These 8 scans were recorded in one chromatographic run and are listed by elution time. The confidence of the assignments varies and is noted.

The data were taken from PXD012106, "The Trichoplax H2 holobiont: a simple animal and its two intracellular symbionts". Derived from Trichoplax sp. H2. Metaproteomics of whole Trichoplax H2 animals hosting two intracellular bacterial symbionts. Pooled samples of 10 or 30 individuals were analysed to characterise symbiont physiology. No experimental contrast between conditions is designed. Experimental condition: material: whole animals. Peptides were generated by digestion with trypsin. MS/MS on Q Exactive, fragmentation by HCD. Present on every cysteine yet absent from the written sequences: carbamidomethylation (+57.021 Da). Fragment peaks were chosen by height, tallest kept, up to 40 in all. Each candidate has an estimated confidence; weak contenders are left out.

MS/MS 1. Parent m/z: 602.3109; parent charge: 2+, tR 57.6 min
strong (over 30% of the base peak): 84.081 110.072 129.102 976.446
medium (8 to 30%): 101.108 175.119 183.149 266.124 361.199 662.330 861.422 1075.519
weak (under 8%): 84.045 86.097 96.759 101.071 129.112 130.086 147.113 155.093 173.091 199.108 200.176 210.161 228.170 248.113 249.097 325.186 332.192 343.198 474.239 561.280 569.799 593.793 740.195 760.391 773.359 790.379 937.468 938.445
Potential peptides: no peptide assigned
Precursor neutral mass: 1202.607 Da

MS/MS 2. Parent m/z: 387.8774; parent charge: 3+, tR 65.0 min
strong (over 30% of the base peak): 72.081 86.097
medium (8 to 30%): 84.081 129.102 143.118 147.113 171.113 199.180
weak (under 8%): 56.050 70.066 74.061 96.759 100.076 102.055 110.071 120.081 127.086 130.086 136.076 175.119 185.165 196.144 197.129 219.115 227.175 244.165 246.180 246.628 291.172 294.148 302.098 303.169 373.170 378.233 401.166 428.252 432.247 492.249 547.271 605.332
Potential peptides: unidentified
Precursor neutral mass: 1160.610 Da

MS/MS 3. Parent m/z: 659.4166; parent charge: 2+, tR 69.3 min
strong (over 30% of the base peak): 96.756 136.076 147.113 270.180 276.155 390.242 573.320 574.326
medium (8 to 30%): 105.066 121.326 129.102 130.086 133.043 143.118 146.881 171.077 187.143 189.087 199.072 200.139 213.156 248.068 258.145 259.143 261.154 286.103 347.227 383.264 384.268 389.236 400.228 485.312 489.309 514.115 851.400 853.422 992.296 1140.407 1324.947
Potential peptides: not identified
Precursor neutral mass: 1316.819 Da

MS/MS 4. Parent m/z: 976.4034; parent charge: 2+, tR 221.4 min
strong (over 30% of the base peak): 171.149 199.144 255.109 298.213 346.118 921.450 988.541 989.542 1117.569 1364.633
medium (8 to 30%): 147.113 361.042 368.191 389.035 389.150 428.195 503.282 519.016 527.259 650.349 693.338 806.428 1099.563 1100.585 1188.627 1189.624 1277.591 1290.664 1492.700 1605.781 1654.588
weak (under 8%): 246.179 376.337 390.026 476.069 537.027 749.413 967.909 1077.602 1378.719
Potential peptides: not identified
Precursor neutral mass: 1950.792 Da
Seems to contain ions of: ANCIDSTAEPAAVFAGEVK, 2+, precursor 975.47. Ions: 147.113 y1 | 246.179 y2 | 346.118 b3 | 503.282 y5 | 650.349 y6 | 988.541 y10 | 1188.627 y12

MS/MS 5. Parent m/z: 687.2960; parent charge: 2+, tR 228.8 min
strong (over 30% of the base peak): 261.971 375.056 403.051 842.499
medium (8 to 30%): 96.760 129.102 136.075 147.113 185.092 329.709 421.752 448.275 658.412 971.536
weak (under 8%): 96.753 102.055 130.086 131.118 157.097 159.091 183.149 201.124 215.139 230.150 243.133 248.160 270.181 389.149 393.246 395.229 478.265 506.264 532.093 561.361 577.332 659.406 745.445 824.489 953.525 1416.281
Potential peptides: no peptide assigned
Precursor neutral mass: 1372.577 Da

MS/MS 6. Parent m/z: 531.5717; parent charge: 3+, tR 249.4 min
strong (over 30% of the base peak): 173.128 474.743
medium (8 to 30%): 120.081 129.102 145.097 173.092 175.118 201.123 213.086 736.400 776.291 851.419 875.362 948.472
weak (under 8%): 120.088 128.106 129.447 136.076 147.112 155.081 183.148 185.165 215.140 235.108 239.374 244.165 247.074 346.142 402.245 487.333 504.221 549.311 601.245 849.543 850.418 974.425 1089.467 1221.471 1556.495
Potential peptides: unassigned
Precursor neutral mass: 1591.693 Da

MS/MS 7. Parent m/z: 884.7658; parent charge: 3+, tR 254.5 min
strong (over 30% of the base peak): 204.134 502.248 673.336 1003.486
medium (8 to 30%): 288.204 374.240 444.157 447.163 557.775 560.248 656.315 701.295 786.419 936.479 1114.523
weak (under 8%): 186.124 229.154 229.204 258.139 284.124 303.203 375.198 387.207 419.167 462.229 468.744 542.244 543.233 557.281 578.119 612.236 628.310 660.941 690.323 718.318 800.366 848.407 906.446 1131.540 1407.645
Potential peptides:
  TGQCLIIGTYENGIQPGECSVAVGK selected as M+1 | 0.90
Precursor neutral mass: 2651.276 Da (M+1 peak)
Peak labels: 1003.486 y10 | 502.248 y10^2 | 204.134 y2 | 673.336 b6 | 1114.523 y11-NH3 | 560.248 b5 | 374.240 y4 | 447.163 b4 | 786.419 b7 | 656.315 b6-NH3 | 444.157 PGEC internal | 1131.540 y11 | 303.203 y3 | 1407.645 b13 | 387.207 CLI internal | 906.446 y9 | 557.281 y11-H2O^2 | 542.244 b5-H2O | 419.167 a4 | 186.124 y2-H2O | 284.124 PGE internal

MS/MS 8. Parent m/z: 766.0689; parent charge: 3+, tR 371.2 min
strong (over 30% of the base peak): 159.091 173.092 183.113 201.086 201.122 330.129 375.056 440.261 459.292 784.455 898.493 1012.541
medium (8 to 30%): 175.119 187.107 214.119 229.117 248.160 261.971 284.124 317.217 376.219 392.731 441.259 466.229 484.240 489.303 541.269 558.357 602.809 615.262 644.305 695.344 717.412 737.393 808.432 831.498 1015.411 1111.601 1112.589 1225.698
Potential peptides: none found
Precursor neutral mass: 2295.185 Da